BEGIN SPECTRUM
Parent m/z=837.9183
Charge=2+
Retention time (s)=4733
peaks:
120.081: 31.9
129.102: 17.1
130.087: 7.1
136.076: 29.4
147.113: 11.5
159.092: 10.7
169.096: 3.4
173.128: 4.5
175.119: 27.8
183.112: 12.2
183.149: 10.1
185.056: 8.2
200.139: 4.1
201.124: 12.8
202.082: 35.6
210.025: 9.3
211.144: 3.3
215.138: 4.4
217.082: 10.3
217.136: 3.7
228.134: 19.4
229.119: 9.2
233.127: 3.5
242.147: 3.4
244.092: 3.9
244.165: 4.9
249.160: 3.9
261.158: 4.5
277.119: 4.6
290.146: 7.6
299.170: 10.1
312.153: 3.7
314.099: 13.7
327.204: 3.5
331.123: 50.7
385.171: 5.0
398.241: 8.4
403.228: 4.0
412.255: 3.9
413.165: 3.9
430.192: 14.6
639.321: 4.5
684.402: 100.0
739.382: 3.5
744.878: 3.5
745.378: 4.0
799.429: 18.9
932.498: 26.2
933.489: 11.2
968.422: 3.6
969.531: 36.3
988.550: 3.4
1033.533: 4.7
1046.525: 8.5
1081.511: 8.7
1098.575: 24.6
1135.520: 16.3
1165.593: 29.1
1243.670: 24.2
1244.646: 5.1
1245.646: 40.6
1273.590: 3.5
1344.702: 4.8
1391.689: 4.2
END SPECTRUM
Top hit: SNEVFEGIDPALIDR (confidence 99%)
Modifications: none; Molecular formula: C73H115N19O26; Calculated mass: 1673.8261 Da; Error: -2.4 ppm; Explained intensity: 55%; Cleavages seen: 10 of 14; Order not fixed by the main ion series: S1-N2, G7-I8, P10-L12
Peak assignments: [(120.081, "imm. F"), (169.096, "internal-PA"), (175.119, "y1"), (185.056, "b2-NH3"), (201.124, "internal-EV-CO"), (202.082, "b2"), (229.119, "internal-EV"), (244.092, "internal-NE"), (277.119, "internal-FE"), (290.146, "y2"), (314.099, "b3-NH3"), (331.123, "b3"), (403.228, "y3"), (413.165, "b4-NH3"), (430.192, "b4"), (684.402, "y6"), (799.429, "y7"), (969.531, "y9"), (1098.575, "y10"), (1245.646, "y11"), (1344.702, "y12")]
Likely also present: GAVVALPYGVEGFATPK (2+), giving y1 147.113, b3 228.134, y2 244.165, b4 327.204, b5 398.241, y11 1165.593

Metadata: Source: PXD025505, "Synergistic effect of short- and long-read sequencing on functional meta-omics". The digest was prepared with trypsin. Instrument of acquisition: Q Exactive HF.